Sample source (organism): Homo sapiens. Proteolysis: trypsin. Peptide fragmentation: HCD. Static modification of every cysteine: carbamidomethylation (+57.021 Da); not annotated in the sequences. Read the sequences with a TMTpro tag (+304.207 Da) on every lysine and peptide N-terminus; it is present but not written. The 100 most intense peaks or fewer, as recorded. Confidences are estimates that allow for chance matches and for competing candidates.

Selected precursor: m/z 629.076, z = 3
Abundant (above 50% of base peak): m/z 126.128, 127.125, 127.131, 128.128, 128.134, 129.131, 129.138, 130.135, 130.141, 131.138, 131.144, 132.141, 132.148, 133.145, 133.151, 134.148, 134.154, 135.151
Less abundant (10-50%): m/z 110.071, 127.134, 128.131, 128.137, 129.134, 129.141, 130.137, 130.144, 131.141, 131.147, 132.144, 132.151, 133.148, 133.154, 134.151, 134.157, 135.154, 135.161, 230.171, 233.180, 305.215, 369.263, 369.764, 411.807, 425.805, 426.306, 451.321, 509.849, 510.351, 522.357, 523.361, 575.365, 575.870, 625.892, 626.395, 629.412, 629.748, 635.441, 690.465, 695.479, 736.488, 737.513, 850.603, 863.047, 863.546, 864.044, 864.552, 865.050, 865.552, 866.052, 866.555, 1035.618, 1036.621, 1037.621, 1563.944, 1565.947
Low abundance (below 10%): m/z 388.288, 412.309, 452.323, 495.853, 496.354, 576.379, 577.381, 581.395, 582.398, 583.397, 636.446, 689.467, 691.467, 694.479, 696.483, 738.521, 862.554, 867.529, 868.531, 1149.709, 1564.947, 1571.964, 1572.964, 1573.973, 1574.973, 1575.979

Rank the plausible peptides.
1. KIPAMTIAK (prob. 99%)

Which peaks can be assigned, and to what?
mz,ion
129.138,reporter
134.148,reporter
132.148,reporter
132.141,reporter
127.131,reporter
129.131,reporter
134.154,reporter
130.135,reporter
133.145,reporter
130.141,reporter
133.151,reporter
126.128,reporter
131.144,reporter
128.128,reporter
128.134,reporter
135.151,reporter
131.138,reporter
127.125,reporter
130.144,reporter
522.357,y2
131.141,reporter
135.161,reporter
131.147,reporter
133.148,reporter
128.137,reporter
135.154,reporter
129.134,reporter
369.263,b1 2+
129.141,reporter
451.321,y1
127.134,reporter
130.137,reporter
132.144,reporter
128.131,reporter
1035.618,y7
134.151,reporter
132.151,reporter
133.154,reporter
134.157,reporter
425.805,b2 2+
737.513,b1
509.849,b4 2+
736.488,y4
305.215,whole tag
635.441,y3
626.395,b6 2+ iso1
426.306,b2 2+ iso1
850.603,b2
369.764,b1 2+ iso1
510.351,b4 2+ iso1
625.892,b6 2+
523.361,y2 iso1
575.870,b5 2+ iso1
575.365,b5 2+
452.323,y1 iso1
738.521,b1 iso1
867.529,y5
868.531,y5 iso1
636.446,y3 iso1

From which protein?
60 kDa heat shock protein, mitochondrial (HSPD1, P10809), residues 473 to 481.

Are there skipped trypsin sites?
Yes; the enzyme missed 1, after K1.

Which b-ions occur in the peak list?
b1, b2, b4, b5 and b6.

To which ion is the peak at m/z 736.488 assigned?
Ion: y4. m/z: 736.488. Corresponds to the last 4 residues (TIAK), charge 1+.